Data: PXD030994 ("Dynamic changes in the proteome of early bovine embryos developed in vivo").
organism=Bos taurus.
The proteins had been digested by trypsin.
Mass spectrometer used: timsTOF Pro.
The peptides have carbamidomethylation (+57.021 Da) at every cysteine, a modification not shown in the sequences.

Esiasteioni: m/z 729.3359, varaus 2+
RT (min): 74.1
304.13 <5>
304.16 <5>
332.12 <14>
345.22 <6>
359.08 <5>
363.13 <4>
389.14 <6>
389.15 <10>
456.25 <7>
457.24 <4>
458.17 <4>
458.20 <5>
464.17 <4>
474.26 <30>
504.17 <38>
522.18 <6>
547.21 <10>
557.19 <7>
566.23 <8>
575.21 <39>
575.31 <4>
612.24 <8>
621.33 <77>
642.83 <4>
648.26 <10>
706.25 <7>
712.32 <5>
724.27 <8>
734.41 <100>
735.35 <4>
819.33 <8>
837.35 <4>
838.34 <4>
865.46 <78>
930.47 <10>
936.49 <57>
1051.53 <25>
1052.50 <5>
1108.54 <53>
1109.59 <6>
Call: EGYGDAMLFEGLR
Conf.: 99%
Modified residues: none
Elemental formula: C64H96N16O21S
Monoisotopic mass: 1456.6657 Da
Error: -5.8 ppm
Neutral mass: 1456.657 Da
Interpreted peaks:
734.41  y6
865.46  y7
621.33  y5
936.49  y8
1108.54  y10
575.21  b6-H2O
504.17  b5-H2O
474.26  y4
1051.53  y9
332.12  b3-H2O
389.15  b4-H2O
819.33  b8-H2O
456.25  y4-H2O
706.25  b7-H2O
345.22  y3
522.18  b5
457.24  y4-NH3